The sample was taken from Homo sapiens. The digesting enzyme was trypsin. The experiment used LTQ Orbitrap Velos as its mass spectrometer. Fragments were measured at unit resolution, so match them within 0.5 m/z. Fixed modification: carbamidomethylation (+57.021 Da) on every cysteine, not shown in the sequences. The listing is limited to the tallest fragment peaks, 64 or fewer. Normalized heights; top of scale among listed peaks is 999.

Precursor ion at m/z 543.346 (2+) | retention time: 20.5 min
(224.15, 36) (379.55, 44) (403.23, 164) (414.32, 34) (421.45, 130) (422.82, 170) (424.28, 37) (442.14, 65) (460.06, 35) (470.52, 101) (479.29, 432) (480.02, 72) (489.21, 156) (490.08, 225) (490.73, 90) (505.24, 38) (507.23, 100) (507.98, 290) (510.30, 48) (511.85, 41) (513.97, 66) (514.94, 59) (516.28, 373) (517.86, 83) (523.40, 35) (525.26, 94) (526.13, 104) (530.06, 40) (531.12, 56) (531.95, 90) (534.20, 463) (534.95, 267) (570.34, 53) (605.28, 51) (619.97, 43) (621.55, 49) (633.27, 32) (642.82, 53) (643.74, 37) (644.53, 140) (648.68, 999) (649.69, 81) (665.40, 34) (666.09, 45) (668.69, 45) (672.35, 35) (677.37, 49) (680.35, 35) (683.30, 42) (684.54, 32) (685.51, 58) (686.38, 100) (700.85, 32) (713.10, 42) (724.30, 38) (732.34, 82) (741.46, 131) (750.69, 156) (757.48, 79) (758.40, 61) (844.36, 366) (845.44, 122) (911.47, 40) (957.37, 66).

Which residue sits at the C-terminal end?
Arginine [R].

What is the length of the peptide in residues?
Peptide length = 10 residues.

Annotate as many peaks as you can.
y4 403.23, y5 516.28, y6 644.53, y7 757.48, y8 844.36, y8(2+) 422.82, y9(2+) 479.29, b5 570.34, b9 911.47, y9-H2O(2+) 470.52, b2-H2O 224.15, b4-H2O 424.28, b6-H2O 665.40, a4 414.32, precursor-H2O(2+) 534.20, y8 M+1 845.44

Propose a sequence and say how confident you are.
KLSLKLNGGR
Assignment confidence: 99%

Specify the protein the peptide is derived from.
Small nuclear ribonucleoprotein G (SNRPG, P62308), residues 16 to 25.

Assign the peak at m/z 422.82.
m/z 422.82 is y8(2+): the last 8 residues (SLKLNGGR), charge 2+.